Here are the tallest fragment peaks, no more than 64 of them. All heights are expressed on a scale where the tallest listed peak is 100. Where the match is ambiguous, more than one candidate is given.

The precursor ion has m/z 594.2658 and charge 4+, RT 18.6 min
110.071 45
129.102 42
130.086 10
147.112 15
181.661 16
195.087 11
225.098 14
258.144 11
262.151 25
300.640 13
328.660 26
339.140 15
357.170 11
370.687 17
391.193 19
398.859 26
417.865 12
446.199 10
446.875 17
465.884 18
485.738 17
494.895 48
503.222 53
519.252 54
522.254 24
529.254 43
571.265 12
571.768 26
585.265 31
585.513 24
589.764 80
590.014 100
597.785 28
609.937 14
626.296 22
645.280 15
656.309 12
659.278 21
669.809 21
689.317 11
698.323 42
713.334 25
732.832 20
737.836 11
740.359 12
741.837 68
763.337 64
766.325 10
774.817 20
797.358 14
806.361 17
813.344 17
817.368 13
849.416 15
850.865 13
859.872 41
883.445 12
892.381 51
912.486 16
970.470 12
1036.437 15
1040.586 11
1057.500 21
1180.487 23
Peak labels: 262.151 [y2], 391.193 [y3], 519.252 [y4], 656.309 [y5], 328.660 [y5++], 713.334 [y6], 357.170 [y6++], 883.445 [y8], 970.470 [y9], 485.738 [y9++], 1057.500 [y10], 529.254 [y10++], 597.785 [y11++], 398.859 [y11+++], 626.296 [y12++], 417.865 [y12+++], 669.809 [y13++], 446.875 [y13+++], 698.323 [y14++], 465.884 [y14+++], 741.837 [y15++], 494.895 [y15+++], 806.361 [y16++], 446.199 [b4], 503.222 [b5], 300.640 [b6++], 763.337 [b7], 892.381 [b8], 1036.437 [b10], 1180.487 [b12], 659.278 [b13++], 774.817 [b16++], 859.872 [b18++], 689.317 [y14-H2O++], 732.832 [y15-H2O++], 797.358 [y16-H2O++], 850.865 [b18-H2O++], 589.764 [prec-H2O++++], 590.014 [prec-NH3++++], 195.087 [internal GH], 225.098 [internal HS], 258.144 [internal SGL], 339.140 [internal GSGH], 110.071 [immonium H]
Ranking:
  [Formyl]-SSSRGPYESGSGHSSGLGHQESR | 35%
  SS[Formyl]SRGPYESGSGHSSGLGHQESR | 15%
  SSS[Formyl]RGPYESGSGHSSGLGHQESR | 15%
  S[Formyl]SSRGPYESGSGHSSGLGHQESR | 15%
  anything else | 20%
Protein match: Hornerin (HRNR, Q86YZ3)
Location: 568-590
Precursor neutral mass: 2373.034 Da

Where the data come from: The sample material stems from Mus musculus. Sample conditions: material: keratinocytes; genotype: Cre-inducible TurboID-MAP3K1 transgenic. Digested with trypsin. MS instrument: Orbitrap Eclipse | fragmentation: HCD.